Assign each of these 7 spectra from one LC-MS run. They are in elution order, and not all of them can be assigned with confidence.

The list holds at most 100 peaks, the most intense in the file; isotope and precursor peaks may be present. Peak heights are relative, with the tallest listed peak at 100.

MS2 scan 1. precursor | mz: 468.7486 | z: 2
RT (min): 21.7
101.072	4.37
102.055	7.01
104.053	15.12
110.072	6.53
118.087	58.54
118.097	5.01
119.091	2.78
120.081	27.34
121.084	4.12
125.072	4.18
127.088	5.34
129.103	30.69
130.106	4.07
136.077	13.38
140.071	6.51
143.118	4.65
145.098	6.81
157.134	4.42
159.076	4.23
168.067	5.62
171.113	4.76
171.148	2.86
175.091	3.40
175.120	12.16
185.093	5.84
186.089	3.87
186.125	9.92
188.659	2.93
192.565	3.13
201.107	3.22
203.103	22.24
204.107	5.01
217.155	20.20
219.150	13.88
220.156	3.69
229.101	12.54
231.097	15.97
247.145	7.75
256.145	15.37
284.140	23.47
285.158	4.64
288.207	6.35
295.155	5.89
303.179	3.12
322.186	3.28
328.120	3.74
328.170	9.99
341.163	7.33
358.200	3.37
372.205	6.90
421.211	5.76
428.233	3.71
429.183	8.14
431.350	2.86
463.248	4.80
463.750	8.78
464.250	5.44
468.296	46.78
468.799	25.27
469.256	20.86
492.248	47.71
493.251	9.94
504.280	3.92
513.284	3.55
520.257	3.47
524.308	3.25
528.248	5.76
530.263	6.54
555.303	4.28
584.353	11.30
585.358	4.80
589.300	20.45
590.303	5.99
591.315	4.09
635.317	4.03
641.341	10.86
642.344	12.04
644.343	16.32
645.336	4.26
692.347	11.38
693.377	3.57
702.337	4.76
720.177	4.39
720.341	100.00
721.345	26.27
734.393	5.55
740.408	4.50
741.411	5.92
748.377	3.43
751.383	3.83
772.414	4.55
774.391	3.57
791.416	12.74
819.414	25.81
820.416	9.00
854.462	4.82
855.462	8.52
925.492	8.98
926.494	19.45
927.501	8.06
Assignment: KYEAPMVV
Match confidence: 0.98
Lower-ranked matches: none
Mods: none; Calculated monoisotopic mass: 935.4786 Da; Share of listed intensity explained: 41%; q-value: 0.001; Observed mass: 935.483 Da; Order taken from the database: K1-Y2
Peak labels: y1 +V 118.087 | y2 +V 217.155 | y6 645.336 | b3 +KYE 421.211 | b4 +A 492.248 | b5 +P 589.300 | b5++ 295.155 | b6 +M 720.341 | b7 +V 819.414 | b6-H2O 702.337 | a4 464.250 | a6 692.347 | a7 791.416 | internal PMV 328.170 | internal EAPM 429.183 | immonium E 102.055 | immonium M 104.053 | immonium Y 136.077 | y1 isotope 119.091 | b4 isotope 493.251 | b5 isotope 590.303 | b6 isotope 721.345 | b7 isotope 820.416

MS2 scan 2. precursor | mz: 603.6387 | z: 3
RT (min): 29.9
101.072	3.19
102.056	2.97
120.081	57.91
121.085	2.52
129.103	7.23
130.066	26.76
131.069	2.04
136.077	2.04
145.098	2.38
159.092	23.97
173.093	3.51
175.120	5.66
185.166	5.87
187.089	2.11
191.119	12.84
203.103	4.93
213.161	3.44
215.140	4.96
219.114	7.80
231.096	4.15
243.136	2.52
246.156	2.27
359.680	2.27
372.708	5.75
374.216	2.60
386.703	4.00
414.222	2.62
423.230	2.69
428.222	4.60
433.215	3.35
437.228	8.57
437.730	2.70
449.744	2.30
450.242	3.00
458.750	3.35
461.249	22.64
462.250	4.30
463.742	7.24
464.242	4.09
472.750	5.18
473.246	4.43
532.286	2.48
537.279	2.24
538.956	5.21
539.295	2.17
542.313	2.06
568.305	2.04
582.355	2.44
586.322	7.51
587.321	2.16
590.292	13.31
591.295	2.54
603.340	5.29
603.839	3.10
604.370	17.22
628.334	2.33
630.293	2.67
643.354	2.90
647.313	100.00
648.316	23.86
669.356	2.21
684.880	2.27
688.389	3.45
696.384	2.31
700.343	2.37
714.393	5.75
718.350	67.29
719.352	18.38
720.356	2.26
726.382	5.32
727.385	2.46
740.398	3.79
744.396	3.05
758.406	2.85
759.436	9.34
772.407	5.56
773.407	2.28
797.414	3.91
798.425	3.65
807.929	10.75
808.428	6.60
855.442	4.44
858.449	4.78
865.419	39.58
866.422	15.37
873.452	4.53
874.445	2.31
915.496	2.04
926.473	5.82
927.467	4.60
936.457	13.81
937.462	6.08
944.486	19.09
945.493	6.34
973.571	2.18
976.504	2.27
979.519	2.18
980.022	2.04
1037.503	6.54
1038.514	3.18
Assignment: none found
Observed mass: 1807.894 Da

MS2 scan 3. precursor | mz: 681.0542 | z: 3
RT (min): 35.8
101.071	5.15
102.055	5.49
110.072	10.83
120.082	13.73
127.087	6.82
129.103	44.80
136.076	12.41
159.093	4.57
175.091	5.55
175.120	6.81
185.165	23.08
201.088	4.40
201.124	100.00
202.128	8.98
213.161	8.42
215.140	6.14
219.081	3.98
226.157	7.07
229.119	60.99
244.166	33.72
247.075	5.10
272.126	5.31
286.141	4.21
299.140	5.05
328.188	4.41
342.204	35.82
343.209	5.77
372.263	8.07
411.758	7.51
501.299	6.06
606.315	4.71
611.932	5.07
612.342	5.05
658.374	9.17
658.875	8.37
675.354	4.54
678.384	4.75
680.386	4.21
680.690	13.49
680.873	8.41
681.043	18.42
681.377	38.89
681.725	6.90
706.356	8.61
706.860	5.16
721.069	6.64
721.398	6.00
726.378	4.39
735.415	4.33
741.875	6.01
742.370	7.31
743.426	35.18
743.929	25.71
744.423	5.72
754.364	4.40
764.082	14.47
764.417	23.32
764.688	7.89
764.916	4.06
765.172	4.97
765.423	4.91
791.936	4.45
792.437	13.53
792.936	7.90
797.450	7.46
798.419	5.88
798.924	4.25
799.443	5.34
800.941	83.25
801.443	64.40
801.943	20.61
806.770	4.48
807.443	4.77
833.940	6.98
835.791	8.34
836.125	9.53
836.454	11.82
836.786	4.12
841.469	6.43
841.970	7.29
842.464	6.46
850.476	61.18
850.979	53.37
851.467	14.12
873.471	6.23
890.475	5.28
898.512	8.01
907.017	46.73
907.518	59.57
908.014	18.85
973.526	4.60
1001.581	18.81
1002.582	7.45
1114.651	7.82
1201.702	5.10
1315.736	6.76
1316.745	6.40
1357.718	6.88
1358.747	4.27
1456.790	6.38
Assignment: DILVDGLNSLGW[Oxidation]KLEKPK
Match confidence: 0.70
Lower-ranked matches: none
Observed mass: 2040.141 Da
Peak labels: y2 +PK 244.166 | y3 +K 372.263 | y4 +E 501.299 | y8 1001.581 | y10 +SL 1201.702 | y11 +N 1315.736 | y11++ 658.374 | y13++ +GL 743.426 | y14++ +D 800.941 | y15++ +V 850.476 | y16++ +L 907.017 | b2 +DI 229.119 | b3 +L 342.204 | y1-H2O 129.103 | y2-H2O 226.157 | y14-H2O++ 791.936 | y14-NH3++ 792.437 | y15-H2O++ 841.469 | y15-NH3++ 841.970 | y16-NH3++ 898.512 | a2 201.124 | internal LV-CO 185.165 | internal LV 213.161 | internal VDG 272.126 | internal DGL 286.141 | internal LVD 328.188 | immonium E 102.055 | immonium W 159.093 | a2 isotope 202.128 | b3 isotope 343.209 | y11++ isotope 658.875 | y13++ isotope 743.929 | y14-NH3++ isotope 792.936 | y14++ isotope 801.443 | y14++ 2nd isotope 801.943 | y15-NH3++ isotope 842.464 | y15++ isotope 850.979 | y16++ isotope 907.518 | y16++ 2nd isotope 908.014 | y8 isotope 1002.582 | y11 isotope 1316.745

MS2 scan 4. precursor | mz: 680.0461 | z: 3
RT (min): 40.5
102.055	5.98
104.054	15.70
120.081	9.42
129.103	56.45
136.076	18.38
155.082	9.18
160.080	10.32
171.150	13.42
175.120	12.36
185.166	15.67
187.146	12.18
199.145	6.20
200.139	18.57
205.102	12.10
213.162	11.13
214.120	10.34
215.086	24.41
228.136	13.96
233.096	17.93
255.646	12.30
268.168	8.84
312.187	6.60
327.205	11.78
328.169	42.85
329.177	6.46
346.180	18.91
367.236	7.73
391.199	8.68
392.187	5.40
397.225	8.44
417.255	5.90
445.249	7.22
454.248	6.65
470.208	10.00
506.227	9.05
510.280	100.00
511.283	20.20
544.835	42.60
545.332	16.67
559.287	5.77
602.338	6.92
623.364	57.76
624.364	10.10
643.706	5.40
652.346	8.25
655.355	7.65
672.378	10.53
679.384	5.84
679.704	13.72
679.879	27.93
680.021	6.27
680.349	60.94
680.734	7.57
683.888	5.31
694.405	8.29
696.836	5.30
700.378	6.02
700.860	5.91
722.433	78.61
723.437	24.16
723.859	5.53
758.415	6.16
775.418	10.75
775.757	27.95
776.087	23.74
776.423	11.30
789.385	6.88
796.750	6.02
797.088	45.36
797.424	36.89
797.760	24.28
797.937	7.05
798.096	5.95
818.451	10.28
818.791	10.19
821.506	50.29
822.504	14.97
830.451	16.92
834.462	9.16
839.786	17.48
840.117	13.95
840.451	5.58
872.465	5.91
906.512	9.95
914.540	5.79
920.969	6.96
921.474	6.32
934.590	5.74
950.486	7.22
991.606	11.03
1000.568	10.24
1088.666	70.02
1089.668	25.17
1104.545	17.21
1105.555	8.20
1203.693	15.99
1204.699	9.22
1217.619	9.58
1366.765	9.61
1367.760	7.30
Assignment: MTLVNLYDPGLVVLPTHR
Match confidence: 0.99
Lower-ranked matches: none
Mods: none; Calculated monoisotopic mass: 2037.1081 Da; Share of listed intensity explained: 60%; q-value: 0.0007; Observed mass: 2037.116 Da; Order taken from the database: M1-T2, P15-H17
Peak labels: y1 +R 175.120 | y4 +PTH 510.280 | y4++ 255.646 | y5 +L 623.364 | y5++ 312.187 | y6 +V 722.433 | y7 +V 821.506 | y8 +L 934.590 | y9 +G 991.606 | y10 +P 1088.666 | y10++ 544.835 | y11 +D 1203.693 | y12 +Y 1366.765 | y12++ 683.888 | b2 +MT 233.096 | b3 +L 346.180 | b4 +V 445.249 | b5 +N 559.287 | b6 +L 672.378 | b10 1104.545 | b11 +L 1217.619 | b2-H2O 215.086 | b3-H2O 328.169 | b6-NH3 655.355 | a2 205.102 | a4 417.255 | internal PG 155.082 | internal VV-CO 171.150 | internal LV-CO 185.166 | internal VV 199.145 | internal NL-CO 200.139 | internal LV 213.162 | internal VN 214.120 | internal NL 228.136 | internal PGL 268.168 | internal LVN 327.205 | internal PGLV 367.236 | internal NLY 391.199 | internal LYD 392.187 | internal NLYD 506.227 | immonium M 104.054 | immonium Y 136.076 | y4 isotope 511.283 | y10++ isotope 545.332 | y5 isotope 624.364 | y6 isotope 723.437 | y7 isotope 822.504 | y10 isotope 1089.668 | b10 isotope 1105.555 | y11 isotope 1204.699 | y12 isotope 1367.760

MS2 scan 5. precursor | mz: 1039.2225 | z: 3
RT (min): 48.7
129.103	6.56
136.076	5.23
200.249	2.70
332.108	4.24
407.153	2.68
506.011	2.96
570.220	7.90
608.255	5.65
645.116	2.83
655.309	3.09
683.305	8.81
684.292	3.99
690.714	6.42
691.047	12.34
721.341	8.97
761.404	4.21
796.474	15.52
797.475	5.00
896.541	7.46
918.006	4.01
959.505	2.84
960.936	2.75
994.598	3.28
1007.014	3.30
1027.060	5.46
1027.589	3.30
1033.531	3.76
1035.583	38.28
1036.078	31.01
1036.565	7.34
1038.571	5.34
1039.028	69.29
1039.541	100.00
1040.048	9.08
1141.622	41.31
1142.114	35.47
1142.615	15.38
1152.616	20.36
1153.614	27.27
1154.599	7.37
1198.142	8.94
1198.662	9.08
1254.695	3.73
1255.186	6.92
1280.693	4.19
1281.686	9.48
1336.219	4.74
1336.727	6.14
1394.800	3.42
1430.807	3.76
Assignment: ESDIYLLPDPATFVVFPWRPR[Methyl]EGAVAR
Match confidence: 0.10
Lower-ranked matches: ESDIYLLPDPATFVVFPWR[Methyl]PREGAVAR (confidence 0.10); ESDIYLLPDPATFVVFPWRPRE[Methyl]GAVAR (confidence 0.10)
The peaks do not settle the modification site.
Observed mass: 3114.646 Da
Peak labels under the best match: y18++ 1035.583 | y20++ +PD 1141.622 | y21++ +L 1198.142 | y22++ +L 1254.695 | y23++ +Y 1336.219 | b3 +ESD 332.108 | b5 +IY 608.255 | b6 +L 721.341 | y18-NH3++ 1027.060 | precursor-NH3+++ 1033.531 | immonium Y 136.076 | y18++ isotope 1036.078 | y20++ isotope 1142.114 | y20++ 2nd isotope 1142.615 | y22++ isotope 1255.186 | y23++ isotope 1336.727

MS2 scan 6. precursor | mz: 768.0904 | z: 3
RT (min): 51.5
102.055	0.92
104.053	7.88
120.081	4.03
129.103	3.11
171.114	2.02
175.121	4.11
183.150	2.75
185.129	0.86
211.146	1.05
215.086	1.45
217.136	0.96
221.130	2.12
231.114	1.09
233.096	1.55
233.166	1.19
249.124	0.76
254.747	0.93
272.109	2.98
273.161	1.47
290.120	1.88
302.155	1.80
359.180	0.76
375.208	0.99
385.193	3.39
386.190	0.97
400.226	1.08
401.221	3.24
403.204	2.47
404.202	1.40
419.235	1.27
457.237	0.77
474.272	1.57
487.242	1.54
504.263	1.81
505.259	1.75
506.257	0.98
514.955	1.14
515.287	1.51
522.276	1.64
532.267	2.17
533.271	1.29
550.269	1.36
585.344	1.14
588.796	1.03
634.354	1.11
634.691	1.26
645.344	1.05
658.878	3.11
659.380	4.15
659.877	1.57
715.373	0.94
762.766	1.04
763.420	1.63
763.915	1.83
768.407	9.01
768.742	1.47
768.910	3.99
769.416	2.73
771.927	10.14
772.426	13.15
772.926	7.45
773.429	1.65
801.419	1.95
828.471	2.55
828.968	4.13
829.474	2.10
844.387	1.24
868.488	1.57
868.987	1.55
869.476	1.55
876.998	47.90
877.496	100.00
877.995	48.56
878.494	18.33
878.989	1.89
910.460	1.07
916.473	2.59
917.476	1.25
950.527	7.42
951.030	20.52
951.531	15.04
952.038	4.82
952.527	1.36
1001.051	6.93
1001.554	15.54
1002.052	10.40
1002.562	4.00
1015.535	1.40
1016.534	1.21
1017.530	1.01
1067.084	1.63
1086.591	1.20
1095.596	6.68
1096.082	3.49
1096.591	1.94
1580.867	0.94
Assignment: LGMTFPLPQ[Deamidated]GLIRQFAAGVER
Match confidence: 0.55
Lower-ranked matches: LGMTFPLPQGLIRQ[Deamidated]FAAGVER (confidence 0.30)
The peaks do not settle the modification site.
Observed mass: 2301.249 Da
Peak labels under the best match: y1 +R 175.121 | y7++ 375.208 | y12++ 658.878 | y14++ +PQ[Deamidated] 771.927 | y15++ +L 828.471 | y16++ +P 876.998 | y18++ +TF 1001.051 | b2 +LG 171.114 | b3 +M 302.155 | b4 +T 403.204 | b5 +F 550.269 | b18++ 950.527 | y9-H2O 1015.535 | y14-NH3++ 763.420 | y16-NH3++ 868.488 | b4-H2O 385.193 | b5-H2O 532.267 | a5 522.276 | internal GMT-H2O 272.109 | internal GMT 290.120 | immonium E 102.055 | immonium M 104.053 | immonium F 120.081 | b5-H2O isotope 533.271 | y12++ isotope 659.380 | y12++ 2nd isotope 659.877 | y14-NH3++ isotope 763.915 | y14++ isotope 772.426 | y14++ 2nd isotope 772.926 | y14++ 3rd isotope 773.429 | y15++ isotope 828.968 | y15++ 2nd isotope 829.474 | y16-NH3++ isotope 868.987 | y16++ isotope 877.496 | y16++ 2nd isotope 877.995 | y16++ 3rd isotope 878.494 | y18++ isotope 1001.554 | y18++ 2nd isotope 1002.052 | y18++ 3rd isotope 1002.562 | y9-H2O isotope 1016.534 | y9-H2O 2nd isotope 1017.530

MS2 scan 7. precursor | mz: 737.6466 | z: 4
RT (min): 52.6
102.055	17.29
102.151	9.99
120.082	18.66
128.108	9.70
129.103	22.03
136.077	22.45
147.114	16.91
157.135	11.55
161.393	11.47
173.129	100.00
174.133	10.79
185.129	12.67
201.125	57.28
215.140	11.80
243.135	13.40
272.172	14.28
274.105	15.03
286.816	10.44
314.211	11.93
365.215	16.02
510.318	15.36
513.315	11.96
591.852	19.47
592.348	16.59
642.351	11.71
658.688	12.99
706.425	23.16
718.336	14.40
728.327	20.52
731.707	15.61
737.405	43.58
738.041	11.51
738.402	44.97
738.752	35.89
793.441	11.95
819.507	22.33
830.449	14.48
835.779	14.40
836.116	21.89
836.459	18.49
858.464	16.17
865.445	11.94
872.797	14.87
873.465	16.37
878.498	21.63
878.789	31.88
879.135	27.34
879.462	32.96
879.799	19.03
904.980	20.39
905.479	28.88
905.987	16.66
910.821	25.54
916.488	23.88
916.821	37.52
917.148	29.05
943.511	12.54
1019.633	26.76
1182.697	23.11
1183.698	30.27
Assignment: no peptide assigned
Observed mass: 2946.557 Da

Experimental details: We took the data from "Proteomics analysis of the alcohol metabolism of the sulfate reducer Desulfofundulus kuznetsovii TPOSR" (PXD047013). The material is from Desulfofundulus sp. TPOSR. Conditions of this sample: strain: TPOSR (DSM 110707); genome: GCF_011393055.1; material: cells; treatment: lactate (20 mM) as electron donor; time: mid-exponential phase. The digest was prepared with trypsin. MS/MS on Orbitrap Exploris 480, fragmentation by HCD.